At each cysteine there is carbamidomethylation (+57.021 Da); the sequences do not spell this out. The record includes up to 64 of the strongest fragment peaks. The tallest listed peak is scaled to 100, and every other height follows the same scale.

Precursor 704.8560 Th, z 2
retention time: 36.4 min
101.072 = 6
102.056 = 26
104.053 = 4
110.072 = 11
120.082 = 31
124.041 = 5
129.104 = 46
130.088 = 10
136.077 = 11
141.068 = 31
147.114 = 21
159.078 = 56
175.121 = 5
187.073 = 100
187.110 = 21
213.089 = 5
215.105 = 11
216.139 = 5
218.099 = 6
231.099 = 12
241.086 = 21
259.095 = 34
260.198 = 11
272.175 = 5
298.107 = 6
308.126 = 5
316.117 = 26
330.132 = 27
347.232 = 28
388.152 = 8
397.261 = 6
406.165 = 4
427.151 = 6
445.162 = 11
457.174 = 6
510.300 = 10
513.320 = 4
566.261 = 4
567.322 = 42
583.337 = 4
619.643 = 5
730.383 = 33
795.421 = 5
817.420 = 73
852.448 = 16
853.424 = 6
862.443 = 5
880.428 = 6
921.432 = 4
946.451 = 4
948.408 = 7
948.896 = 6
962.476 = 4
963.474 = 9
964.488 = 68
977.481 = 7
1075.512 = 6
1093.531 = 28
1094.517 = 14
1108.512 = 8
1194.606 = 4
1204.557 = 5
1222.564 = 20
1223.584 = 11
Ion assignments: 101.072 imm Q, 110.072 imm H, 129.104 y1-18, 130.088 y1-17, 147.114 y1, 187.110 a2, 215.105 b2, 260.198 y2, 330.132 b3, 397.261 y3, 566.261 b10-18^2, 583.337 y4, 795.421 y6, 852.448 y7, 962.476 y8-18, 963.474 y8-17, 1194.606 y10
Rank 1: DVDVQGPDWHLK - 99%
Molecular formula: C63H93N17O20
Cleavages seen: 8 of 11
Taxon: Homo sapiens
Measured neutral mass: 1407.697 Da

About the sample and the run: Taxon: Homo sapiens. Sample details: strain: HK-2; material: cells. Digestion: trypsin. The spectra come from Q Exactive, and fragmentation was by HCD.